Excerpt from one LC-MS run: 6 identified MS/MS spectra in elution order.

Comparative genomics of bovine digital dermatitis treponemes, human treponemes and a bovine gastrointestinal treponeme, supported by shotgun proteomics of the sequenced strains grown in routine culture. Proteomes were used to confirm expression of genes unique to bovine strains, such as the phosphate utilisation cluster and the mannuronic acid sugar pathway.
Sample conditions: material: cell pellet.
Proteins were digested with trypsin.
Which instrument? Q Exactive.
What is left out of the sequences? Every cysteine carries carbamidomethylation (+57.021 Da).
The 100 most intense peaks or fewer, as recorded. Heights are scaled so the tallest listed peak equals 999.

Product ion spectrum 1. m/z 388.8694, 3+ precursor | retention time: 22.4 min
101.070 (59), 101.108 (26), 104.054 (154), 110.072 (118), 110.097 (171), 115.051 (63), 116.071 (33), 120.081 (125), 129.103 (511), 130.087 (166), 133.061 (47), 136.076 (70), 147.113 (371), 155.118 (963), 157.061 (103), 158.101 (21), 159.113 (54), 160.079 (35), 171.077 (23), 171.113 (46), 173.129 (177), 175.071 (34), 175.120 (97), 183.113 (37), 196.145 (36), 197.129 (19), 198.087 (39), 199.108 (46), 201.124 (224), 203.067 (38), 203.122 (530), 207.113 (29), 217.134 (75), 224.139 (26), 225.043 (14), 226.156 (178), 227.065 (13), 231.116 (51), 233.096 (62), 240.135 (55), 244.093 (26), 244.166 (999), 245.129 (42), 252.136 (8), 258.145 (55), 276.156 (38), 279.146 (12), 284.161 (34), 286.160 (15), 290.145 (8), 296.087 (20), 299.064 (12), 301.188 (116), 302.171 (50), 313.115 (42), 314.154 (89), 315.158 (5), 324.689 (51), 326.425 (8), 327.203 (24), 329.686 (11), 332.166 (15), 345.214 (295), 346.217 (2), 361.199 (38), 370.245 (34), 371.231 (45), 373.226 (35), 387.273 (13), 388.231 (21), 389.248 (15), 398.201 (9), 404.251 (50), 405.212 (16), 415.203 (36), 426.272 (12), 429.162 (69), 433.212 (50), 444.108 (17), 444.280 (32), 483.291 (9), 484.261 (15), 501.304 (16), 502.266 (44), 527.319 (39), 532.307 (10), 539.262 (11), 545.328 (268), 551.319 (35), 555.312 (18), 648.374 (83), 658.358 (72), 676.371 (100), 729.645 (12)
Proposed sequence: SDQSVPFKEK, good, 90%
Chemical formula: C51H81N13O18
Stretches of unproven order: S1-D2, Q3-V5
Marked peaks: 147.113 -> y1, 276.156 -> y2, 404.251 -> y3, 551.319 -> y4, 648.374 -> y5, 324.689 -> y5++, 203.067 -> b2, 129.103 -> y1-H2O, 130.087 -> y1-NH3, 258.145 -> y2-H2O, 313.115 -> b3-H2O, 175.071 -> a2, 101.070 -> imm. Q, 101.108 -> imm. K, 120.081 -> imm. F
Apparently also in the isolation window: VMTVTPK (2+, m/z 388.22): 231.116 -> b2, 244.166 -> y2, 332.166 -> b3, 345.214 -> y3, 444.280 -> y4, 545.328 -> y5, 676.371 -> y6

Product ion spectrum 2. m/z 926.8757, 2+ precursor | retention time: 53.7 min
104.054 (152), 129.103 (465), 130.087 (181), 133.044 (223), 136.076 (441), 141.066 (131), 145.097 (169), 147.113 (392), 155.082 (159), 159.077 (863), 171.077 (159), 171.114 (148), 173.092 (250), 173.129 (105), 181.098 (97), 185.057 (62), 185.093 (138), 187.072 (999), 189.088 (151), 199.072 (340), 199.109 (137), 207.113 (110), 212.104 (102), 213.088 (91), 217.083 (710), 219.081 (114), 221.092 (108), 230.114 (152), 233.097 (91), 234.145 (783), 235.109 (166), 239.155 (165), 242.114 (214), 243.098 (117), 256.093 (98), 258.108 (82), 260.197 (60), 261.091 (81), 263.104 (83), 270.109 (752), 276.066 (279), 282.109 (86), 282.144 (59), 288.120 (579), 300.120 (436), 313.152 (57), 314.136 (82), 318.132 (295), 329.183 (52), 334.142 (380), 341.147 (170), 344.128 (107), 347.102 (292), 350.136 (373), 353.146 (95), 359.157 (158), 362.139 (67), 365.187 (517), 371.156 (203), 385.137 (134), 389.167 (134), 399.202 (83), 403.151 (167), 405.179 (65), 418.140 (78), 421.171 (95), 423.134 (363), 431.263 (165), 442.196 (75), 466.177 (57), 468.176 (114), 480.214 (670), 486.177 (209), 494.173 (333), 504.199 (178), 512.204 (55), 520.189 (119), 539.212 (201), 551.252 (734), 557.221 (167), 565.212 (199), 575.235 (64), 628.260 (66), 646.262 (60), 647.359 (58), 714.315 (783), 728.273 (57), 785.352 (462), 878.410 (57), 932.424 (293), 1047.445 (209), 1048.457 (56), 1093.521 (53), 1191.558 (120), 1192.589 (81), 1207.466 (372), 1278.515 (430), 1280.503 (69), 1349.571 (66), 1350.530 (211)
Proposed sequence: DATDTAACDFAYADMSK, firm, 99%
Chemical formula: C76H113N19O31S2
Stretches of unproven order: D1-A2, A7-C8
Marked peaks: 147.113 -> y1, 234.145 -> y2, 365.187 -> y3, 480.214 -> y4, 551.252 -> y5, 714.315 -> y6, 785.352 -> y7, 932.424 -> y8, 1047.445 -> y9, 1278.515 -> y11, 187.072 -> b2, 288.120 -> b3, 403.151 -> b4, 504.199 -> b5, 575.235 -> b6, 129.103 -> y1-H2O, 130.087 -> y1-NH3, 270.109 -> b3-H2O, 385.137 -> b4-H2O, 557.221 -> b6-H2O, 628.260 -> b7-H2O, 159.077 -> a2, 145.097 -> int AT-CO, 155.082 -> int AT-H2O, 173.092 -> int AT, 189.088 -> int TD-CO, 199.072 -> int TD-H2O, 207.113 -> int AY-CO, 217.083 -> int TD, 219.081 -> int MS, 235.109 -> int AY, 263.104 -> int DF, 276.066 -> int CD, 300.120 -> int TDT-H2O, 318.132 -> int TDT, 334.142 -> int DFA, 347.102 -> int ACD, 350.136 -> int YAD, 359.157 -> int DTAA, 389.167 -> int ATDT, 418.140 -> int AACD, 421.171 -> int AYAD, 423.134 -> int CDF, 494.173 -> int ACDF, 104.054 -> imm. M, 133.044 -> imm. C(cam), 136.076 -> imm. Y, 1048.457 -> y9 13C

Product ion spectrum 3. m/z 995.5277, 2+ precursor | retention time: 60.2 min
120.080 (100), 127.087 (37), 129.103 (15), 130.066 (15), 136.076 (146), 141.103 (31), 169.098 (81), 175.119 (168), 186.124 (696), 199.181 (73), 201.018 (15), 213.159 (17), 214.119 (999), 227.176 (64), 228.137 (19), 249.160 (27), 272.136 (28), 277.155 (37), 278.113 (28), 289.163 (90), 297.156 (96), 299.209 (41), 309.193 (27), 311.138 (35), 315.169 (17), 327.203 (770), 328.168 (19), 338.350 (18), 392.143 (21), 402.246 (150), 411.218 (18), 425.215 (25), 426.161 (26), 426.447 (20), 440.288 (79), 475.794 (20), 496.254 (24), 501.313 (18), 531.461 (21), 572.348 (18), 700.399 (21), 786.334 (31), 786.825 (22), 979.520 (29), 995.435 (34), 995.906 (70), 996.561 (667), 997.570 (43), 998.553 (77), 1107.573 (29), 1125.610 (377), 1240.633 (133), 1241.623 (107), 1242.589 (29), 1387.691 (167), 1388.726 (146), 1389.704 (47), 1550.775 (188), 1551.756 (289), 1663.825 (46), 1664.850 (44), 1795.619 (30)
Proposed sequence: NVIIYFDEPAQQAVINR, firm, 99%
Chemical formula: C90H140N24O27
Stretches of unproven order: N1-V2, E8-Q11
Marked peaks: 175.119 -> y1, 289.163 -> y2, 402.246 -> y3, 501.313 -> y4, 572.348 -> y5, 700.399 -> y6, 1125.610 -> y10, 1240.633 -> y11, 1387.691 -> y12, 1550.775 -> y13, 1663.825 -> y14, 214.119 -> b2, 327.203 -> b3, 440.288 -> b4, 272.136 -> y2-NH3, 979.520 -> y9-NH3, 1107.573 -> y10-H2O, 309.193 -> b3-H2O, 186.124 -> a2, 299.209 -> a3, 141.103 -> int PA-CO, 169.098 -> int PA, 199.181 -> int II-CO, 213.159 -> int VI, 227.176 -> int II, 228.137 -> int IN, 249.160 -> int IY-CO, 277.155 -> int IY, 297.156 -> int PAQ, 311.138 -> int YF, 425.215 -> int PAQQ, 496.254 -> int PAQQA, 120.080 -> imm. F, 136.076 -> imm. Y

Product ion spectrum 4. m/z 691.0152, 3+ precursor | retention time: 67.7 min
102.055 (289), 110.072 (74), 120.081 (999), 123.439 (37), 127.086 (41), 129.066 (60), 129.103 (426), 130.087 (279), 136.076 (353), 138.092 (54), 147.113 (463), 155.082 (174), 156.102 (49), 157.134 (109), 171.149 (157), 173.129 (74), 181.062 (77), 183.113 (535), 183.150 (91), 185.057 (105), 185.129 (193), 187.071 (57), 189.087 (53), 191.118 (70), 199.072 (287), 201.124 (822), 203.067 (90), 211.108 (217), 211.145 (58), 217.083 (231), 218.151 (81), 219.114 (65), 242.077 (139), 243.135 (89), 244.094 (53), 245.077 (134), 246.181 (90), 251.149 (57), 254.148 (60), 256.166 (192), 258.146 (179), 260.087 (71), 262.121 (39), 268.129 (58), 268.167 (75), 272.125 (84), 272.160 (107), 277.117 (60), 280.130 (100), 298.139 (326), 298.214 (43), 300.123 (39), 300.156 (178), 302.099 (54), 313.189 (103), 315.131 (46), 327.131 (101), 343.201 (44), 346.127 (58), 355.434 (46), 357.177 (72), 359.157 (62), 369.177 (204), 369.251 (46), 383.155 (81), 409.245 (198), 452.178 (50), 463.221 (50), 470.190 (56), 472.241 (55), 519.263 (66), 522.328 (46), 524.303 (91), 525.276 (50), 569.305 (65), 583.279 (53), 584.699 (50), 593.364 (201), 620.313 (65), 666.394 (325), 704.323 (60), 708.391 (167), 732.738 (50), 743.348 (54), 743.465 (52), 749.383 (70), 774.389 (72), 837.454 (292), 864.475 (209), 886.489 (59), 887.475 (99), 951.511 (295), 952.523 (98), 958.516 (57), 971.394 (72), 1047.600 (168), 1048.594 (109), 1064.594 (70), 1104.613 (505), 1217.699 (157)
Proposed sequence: ESVAFGATDELSGVDALYVK, firm, 99%
Chemical formula: C92H143N21O33
Stretches of unproven order: E1-S2, V3-E10, G13-V14
Marked peaks: 147.113 -> y1, 246.181 -> y2, 409.245 -> y3, 522.328 -> y4, 593.364 -> y5, 708.391 -> y6, 864.475 -> y8, 951.511 -> y9, 1064.594 -> y10, 217.083 -> b2, 129.103 -> y1-H2O, 130.087 -> y1-NH3, 199.072 -> b2-H2O, 298.139 -> b3-H2O, 369.177 -> b4-H2O, 102.055 -> a1, 189.087 -> a2, 258.146 -> int SVA, 272.125 -> int GVD, 300.156 -> int DAL, 346.127 -> int TDE, 359.157 -> int SGVD, 463.221 -> int DALY, 120.081 -> imm. F, 136.076 -> imm. Y

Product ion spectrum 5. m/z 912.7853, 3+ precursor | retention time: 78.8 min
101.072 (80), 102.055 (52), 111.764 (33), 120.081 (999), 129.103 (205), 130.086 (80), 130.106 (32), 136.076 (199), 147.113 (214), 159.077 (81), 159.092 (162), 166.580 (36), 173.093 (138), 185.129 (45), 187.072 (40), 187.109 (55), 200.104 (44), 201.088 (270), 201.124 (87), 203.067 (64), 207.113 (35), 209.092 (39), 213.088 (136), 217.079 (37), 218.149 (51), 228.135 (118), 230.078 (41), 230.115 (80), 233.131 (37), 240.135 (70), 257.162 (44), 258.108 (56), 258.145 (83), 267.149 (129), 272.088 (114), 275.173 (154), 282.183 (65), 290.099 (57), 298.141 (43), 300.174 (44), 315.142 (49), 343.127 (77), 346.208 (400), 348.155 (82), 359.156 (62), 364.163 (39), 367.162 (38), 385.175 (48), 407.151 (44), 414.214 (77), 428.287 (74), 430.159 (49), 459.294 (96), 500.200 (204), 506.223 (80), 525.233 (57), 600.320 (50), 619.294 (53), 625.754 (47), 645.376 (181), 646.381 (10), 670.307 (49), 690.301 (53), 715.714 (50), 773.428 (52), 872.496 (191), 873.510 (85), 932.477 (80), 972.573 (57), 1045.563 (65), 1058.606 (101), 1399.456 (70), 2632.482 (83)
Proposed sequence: SDSASLFTQEPDTADLSVVQWIAQK, good, 90%
Chemical formula: C120H186N30O43
Stretches of unproven order: S1-D2, A4-L16, S17-V18
Marked peaks: 147.113 -> y1, 275.173 -> y2, 346.208 -> y3, 459.294 -> y4, 645.376 -> y5, 773.428 -> y6, 872.496 -> y7, 1058.606 -> y9, 203.067 -> b2, 290.099 -> b3, 129.103 -> y1-H2O, 130.086 -> y1-NH3, 257.162 -> y2-H2O, 258.145 -> y2-NH3, 272.088 -> b3-H2O, 343.127 -> b4-H2O, 430.159 -> b5-H2O, 690.301 -> b7-H2O, 159.077 -> int SA, 173.093 -> int TA, 185.129 -> int IA, 187.072 -> int AD, 187.109 -> int SV, 200.104 -> int AQ, 201.124 -> int SL, 213.088 -> int PD, 228.135 -> int VQ, 230.115 -> int TQ, 258.108 -> int QE, 300.174 -> int WI, 359.156 -> int TQE, 385.175 -> int PDTA, 414.214 -> int VQW, 500.200 -> int PDTAD, 506.223 -> int FTQE, 101.072 -> imm. Q, 102.055 -> imm. E, 120.081 -> imm. F, 159.092 -> imm. W, 130.106 -> y1-H2O 13C, 646.381 -> y5 13C

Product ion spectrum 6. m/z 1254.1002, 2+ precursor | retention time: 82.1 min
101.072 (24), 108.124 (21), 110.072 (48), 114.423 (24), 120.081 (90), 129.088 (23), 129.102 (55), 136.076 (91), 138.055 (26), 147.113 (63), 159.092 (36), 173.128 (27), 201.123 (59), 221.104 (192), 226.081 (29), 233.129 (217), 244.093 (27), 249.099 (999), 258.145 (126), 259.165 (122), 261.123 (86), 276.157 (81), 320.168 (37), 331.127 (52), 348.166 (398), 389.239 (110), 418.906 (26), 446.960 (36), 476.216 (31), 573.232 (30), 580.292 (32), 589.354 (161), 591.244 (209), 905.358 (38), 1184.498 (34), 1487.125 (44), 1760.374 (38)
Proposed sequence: (-17.03)-QHVPYSQDWYENQFISLIEK, good, 90%
Chemical formula: C117H163N27O35
Stretches of unproven order: Q1-H2, P4-I15, S16-L17
Marked peaks: 147.113 -> y1, 276.157 -> y2, 389.239 -> y3, 589.354 -> y5, 249.099 -> b2, 348.166 -> b3, 129.102 -> y1-H2O, 258.145 -> y2-H2O, 221.104 -> a2, 320.168 -> a3, 173.128 -> int IS-CO, 201.123 -> int IS, 233.129 -> int PY-CO, 244.093 -> int QD, 261.123 -> int PY, 331.127 -> int SQD, 476.216 -> int PYSQ, 591.244 -> int PYSQD, 101.072 -> imm. Q, 110.072 -> imm. H, 120.081 -> imm. F, 136.076 -> imm. Y, 159.092 -> imm. W